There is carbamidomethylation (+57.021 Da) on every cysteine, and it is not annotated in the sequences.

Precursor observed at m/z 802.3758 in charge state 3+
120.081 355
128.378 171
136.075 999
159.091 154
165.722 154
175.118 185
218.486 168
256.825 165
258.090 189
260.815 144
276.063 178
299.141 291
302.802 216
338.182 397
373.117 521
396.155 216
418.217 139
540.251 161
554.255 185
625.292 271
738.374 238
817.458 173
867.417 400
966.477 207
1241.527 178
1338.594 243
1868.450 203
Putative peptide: YWFESLAGIPCDVEIASEYR, 0.90
PTMs: only the fixed ones | Elemental formula: C110H157N25O34S | Calculated mass: 2404.1045 Da | Mass error: +0.4 ppm | Bonds covered: 8 of 19 | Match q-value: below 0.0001 | Neutral mass: 2404.106 Da | Residues the ladder does not order: Y1-I9, P10-D12, S17-E18
Interpreted peaks:
120.08: imm(F)
136.08: imm(Y)
159.09: imm(W)
175.12: y1
258.09: int(PC)
276.06: int(CD)
338.18: y2
373.12: int(PCD)
554.26: y4
625.29: y5
738.37: y6
867.42: y7
966.48: y8
1338.59: y11

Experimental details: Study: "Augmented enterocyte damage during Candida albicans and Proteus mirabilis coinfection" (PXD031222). The study covers Candida albicans and Proteus mirabilis HI4320. The sample: strain: HI4320; medium: KBM cell culture medium; treatment: none (unconditioned medium); time: 5 h. Protein digestion was performed with trypsin. Instrument = Q Exactive HF.